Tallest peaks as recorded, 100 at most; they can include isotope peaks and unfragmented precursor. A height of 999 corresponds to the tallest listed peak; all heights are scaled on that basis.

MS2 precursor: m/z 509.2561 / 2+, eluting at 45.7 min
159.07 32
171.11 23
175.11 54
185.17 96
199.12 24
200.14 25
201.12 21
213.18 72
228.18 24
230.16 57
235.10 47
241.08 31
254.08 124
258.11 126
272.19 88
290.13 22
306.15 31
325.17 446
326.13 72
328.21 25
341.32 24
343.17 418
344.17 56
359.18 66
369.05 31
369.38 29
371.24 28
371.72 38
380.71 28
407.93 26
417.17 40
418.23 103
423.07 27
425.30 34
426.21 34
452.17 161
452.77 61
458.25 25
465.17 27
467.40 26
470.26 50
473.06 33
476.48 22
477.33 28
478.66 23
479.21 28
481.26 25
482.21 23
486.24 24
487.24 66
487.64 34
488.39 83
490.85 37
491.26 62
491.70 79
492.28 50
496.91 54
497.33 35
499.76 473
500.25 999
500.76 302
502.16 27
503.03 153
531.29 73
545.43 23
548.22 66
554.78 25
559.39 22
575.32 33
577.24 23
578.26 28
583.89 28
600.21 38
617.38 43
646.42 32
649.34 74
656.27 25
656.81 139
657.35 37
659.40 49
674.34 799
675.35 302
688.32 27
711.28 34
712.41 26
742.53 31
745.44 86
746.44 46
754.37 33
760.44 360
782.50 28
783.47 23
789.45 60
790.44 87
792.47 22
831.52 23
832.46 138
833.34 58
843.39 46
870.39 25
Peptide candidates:
#1 WATQLQDR (0.99)
PTMs: none
Chemical formula: C44H68N14O14
Calculated monoisotopic mass: 1016.5039 Da
Error: -6.2 ppm
Bond coverage: 7 of 7
Source protein: Uncharacterized protein (AB1Y20_019156, A0AB34JUC1)
Organism: Prymnesium parvum
Order not shown by the fragments: none
Interpreted peaks:
175.11 → y1
230.16 → a2
258.11 → b2
272.19 → y2-H2O
290.13 → y2
359.18 → b3
418.23 → y3
470.26 → b4-NH3
487.24 → b4
500.25 → precursor-H2O++
531.29 → y4
659.40 → y5
760.44 → y6
831.52 → y7
843.39 → b7

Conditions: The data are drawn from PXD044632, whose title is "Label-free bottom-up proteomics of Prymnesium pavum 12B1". Species: Prymnesium parvum. The sample: strain: 12B1; material: lyophilized cell pellet; extract: tryptic peptides (urea/SDS lysate). Enzymatic digestion was performed using trypsin. Acquired on Orbitrap Fusion with CID. Fragment masses are of low resolution, good to about 0.5 m/z.